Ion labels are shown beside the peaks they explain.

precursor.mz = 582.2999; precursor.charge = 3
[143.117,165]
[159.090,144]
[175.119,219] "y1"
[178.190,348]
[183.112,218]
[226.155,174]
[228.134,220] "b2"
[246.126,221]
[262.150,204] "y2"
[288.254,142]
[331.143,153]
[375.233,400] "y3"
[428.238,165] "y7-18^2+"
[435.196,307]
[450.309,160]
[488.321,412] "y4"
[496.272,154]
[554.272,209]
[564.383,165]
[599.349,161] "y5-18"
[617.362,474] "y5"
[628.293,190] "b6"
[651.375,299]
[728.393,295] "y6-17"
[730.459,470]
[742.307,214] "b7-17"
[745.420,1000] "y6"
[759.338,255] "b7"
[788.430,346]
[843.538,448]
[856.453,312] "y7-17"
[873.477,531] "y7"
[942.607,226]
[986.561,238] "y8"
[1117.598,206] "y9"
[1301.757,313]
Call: LNAAEEMLQQELLSR - very strong
Calculated monoisotopic mass: 1743.8825 Da; Intensity explained: 54%; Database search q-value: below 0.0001; From protein: Liprin-beta-2 (PPFIBP2, Q8ND30); Protein positions: 153-167

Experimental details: Material from Homo sapiens was analysed. The sample: material: retinal pigment epithelium, organelle-enriched fraction; clinical group: early AMD (Minnesota Grading System stage 2). The digesting enzyme was trypsin. What were the spectra measured on? Orbitrap Fusion Lumos.